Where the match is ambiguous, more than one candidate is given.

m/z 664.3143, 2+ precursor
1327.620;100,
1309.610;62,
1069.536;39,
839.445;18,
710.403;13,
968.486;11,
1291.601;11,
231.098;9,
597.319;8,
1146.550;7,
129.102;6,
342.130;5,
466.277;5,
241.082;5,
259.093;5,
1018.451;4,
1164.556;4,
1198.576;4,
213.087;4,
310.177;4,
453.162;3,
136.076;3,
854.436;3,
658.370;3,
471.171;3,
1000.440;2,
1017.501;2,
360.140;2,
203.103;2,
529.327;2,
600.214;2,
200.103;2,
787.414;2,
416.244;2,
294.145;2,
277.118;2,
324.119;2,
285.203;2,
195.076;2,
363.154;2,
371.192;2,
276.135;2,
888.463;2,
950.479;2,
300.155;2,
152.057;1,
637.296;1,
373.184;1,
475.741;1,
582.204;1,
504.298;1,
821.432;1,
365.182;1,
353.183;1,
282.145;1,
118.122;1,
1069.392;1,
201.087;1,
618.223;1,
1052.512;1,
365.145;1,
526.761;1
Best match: EETEELMRKY (very strong, 99%)
Mods: none | Elemental formula: C56H90N14O21S | Calculated mass: 1326.6126 Da | Backbone bonds with an ion: 9 of 9 | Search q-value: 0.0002 | Protein match: Utrophin (UTRN, P46939) | Position in protein: 2346-2355 | Precursor neutral mass: 1326.614 Da
Fragment assignments:
mz,ion
136.076,immonium Y
231.098,a2
241.082,b2-18
259.093,b2
310.177,y2
342.130,b3-18
360.140,b3
416.244,internal MRK
466.277,y3
471.171,b4-18
475.741,y7-18^2
526.761,y8-17^2
529.327,internal LMRK
597.319,y4
600.214,b5-18
618.223,b5
710.403,y5
821.432,y6-18
839.445,y6
950.479,y7-18
968.486,y7
1000.440,b8-18
1018.451,b8
1052.512,y8-17
1069.536,y8
1146.550,b9
1198.576,y9
1327.620,precursor

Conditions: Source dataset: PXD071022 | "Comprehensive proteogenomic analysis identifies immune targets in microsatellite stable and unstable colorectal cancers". Origin (species): Homo sapiens. Sample details: material: primary tumor tissue (rectum); clinical group: rectum adenocarcinoma; extract: HLA class I peptides (W6/32 immunoprecipitation). Was there a digestion step? No, the peptides were measured without protease treatment. Data acquired on Orbitrap Ascend.